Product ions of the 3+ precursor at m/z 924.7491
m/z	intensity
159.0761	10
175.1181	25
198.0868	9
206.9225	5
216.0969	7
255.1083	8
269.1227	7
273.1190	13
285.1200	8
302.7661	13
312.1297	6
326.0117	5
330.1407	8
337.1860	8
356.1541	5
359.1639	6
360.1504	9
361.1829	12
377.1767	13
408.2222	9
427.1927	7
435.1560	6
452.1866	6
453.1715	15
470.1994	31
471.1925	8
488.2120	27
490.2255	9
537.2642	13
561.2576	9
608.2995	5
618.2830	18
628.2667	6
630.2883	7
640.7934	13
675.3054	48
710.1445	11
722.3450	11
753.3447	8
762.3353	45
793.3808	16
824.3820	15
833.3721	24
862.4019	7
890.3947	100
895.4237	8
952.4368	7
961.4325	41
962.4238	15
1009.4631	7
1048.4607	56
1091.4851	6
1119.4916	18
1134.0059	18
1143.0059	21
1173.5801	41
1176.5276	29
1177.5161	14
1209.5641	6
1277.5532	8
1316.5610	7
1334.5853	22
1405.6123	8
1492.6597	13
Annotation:
175.1181	y1 +R
361.1829	y3 +AD
490.2255	y4 +E
561.2576	y5 +A
618.2830	y6 +G
675.3054	y7 +G
762.3353	y8 +S
833.3721	y9 +A
890.3947	y10 +G
961.4325	y11 +A
1048.4607	y12 +S
1119.4916	y13 +A
1176.5276	y14 +G
1277.5532	y15 +T
1334.5853	y16 +G
1405.6123	y17 +A
1492.6597	y18 +S
1143.0059	y27++
159.0761	b2 +SA
216.0969	b3 +G
273.1190	b4 +G
360.1504	b5 +S
488.2120	b6 +Q
753.3447	b9 +PPA
824.3820	b10 +A
895.4237	b11 +A
1209.5641	b14 +EAN
630.2883	y15-H2O++
1316.5610	y16-H2O
1134.0059	y27-H2O++
198.0868	b3-H2O
255.1083	b4-H2O
470.1994	b6-H2O
330.1407	internal-GGSQ
337.1860	internal-PPAA
408.2222	internal-PPAAA
537.2642	internal-PPAAAE
Candidate: SAGGSQPPAAAEANASAGTGASAGASGGAEADR (99%)
Calculated monoisotopic mass: 2771.2343 Da; Share of listed intensity explained: 73%; Protein match: J domain-containing protein (CHLRE_12g560400v5, A0A2K3D5I1); Position in protein: 93-125; Organism: Chlamydomonas reinhardtii; Observed mass: 2771.225 Da; Stretches of unproven order: S1-A2, P7-A9, E12-N14, A31-D32

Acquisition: Species sampled: Chlamydomonas reinhardtii. Sample conditions: material: cells; extract: N-terminal peptides enriched by strong cation exchange; mix: wild type (light label) and metacaspase mutant (heavy label). For digestion, trypsin was used. Fragmentation: HCD; instrument: Q Exactive HF.